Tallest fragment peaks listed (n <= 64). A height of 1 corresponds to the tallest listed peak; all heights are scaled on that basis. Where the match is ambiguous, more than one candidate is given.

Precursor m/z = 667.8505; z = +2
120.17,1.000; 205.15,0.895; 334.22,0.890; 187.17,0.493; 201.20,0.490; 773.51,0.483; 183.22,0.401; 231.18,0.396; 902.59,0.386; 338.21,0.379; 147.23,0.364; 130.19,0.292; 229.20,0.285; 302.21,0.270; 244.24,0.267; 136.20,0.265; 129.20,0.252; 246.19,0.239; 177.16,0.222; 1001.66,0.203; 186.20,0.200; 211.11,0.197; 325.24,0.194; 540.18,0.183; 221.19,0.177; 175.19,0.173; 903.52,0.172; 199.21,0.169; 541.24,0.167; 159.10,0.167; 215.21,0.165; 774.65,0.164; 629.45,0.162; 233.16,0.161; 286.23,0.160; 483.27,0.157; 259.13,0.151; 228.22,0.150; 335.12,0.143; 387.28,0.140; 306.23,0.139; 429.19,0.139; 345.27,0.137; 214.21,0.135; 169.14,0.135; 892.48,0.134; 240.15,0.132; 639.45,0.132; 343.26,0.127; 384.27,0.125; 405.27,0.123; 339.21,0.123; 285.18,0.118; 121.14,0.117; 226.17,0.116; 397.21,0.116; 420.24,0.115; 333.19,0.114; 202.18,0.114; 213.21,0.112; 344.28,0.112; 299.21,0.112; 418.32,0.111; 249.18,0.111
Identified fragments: 129.20 is y1-18, 130.19 is y1-17, 147.23 is y1, 177.16 is a2, 187.17 is b2-18, 205.15 is b2, 228.22 is y2-18, 229.20 is y2-17, 246.19 is y2, 306.23 is a3, 334.22 is b3, 345.27 is y3, 387.28 is y8^2, 405.27 is a4, 629.45 is y6, 773.51 is y8, 774.65 is y8+i, 902.59 is y9, 903.52 is y9+i, 1001.66 is y10
Sequence: FGEVEGSGNLVVK
Match confidence: 99%
Also possible: nothing close
PTMs: none
Chemical formula: C59H95N15O20
Share of listed intensity explained: 42%
Bond coverage: 8 of 12
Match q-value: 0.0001
Protein match: Neuroglian isoform X1 (411829, A0A7M7MKH7)
Species: Apis mellifera

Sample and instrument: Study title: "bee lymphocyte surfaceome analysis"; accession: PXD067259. The sample analysed here came from Apis mellifera. Sample details: material: hemocytes; extract: cell-surface tryptic shaving peptides. enzyme=trypsin. Mass spectrometer: Orbitrap Exploris 240. Fragmentation method: HCD. MS2 resolution: low (0.5 m/z tolerance).